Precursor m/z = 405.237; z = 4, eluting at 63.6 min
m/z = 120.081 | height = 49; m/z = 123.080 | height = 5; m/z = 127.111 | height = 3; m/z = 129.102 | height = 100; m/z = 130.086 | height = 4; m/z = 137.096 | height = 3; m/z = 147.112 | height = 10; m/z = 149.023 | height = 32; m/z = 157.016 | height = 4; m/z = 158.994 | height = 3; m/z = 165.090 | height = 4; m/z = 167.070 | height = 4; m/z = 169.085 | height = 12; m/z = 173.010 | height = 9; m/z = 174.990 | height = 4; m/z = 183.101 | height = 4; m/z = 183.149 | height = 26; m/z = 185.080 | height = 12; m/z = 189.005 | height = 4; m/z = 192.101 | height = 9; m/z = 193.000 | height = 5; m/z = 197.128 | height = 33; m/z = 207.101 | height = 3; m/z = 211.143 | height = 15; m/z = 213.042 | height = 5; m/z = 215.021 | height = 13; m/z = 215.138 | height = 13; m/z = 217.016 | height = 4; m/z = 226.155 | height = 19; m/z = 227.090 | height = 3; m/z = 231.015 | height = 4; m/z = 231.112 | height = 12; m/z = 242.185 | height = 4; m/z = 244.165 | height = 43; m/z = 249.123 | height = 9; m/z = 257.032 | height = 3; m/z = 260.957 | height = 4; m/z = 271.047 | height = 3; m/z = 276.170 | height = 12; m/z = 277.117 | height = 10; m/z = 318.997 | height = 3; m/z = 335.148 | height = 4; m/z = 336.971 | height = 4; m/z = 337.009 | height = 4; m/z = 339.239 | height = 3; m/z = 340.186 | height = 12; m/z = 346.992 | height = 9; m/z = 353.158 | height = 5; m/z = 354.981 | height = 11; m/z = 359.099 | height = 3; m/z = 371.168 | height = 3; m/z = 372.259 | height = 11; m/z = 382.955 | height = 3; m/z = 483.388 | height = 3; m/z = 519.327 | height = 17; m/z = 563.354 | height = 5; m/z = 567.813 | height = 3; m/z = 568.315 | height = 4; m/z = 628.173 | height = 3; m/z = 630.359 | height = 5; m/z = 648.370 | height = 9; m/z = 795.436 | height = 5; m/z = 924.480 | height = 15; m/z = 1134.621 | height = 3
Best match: ELLKPLEFEFKPK
Confidence in the match: 99%
Modified residues: none | Formula: C79H124N16O20 | Calculated monoisotopic mass: 1616.9178 Da | Cleavages seen: 8 of 12 | Precursor neutral mass: 1616.919 Da
Assigned peaks: 129.102: y1-18, 120.081: Imm-F, 244.165: y2, 226.155: y2-18, 519.327: y4, 924.480: y7, 215.138: a2, 340.186: int PLE, 372.259: y3, 147.112: y1, 648.370: y5, 630.359: y5-18, 563.354: b5-18, 795.436: y6, 568.315: y9^2+ 13C, 130.086: y1-17, 567.813: y9^2+, 339.239: int LKP, 1134.621: y9

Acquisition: The material is from Saccharomyces cerevisiae. The peptides come from proteins digested with trypsin. Precursors were fragmented using HCD; instrument: Q Exactive.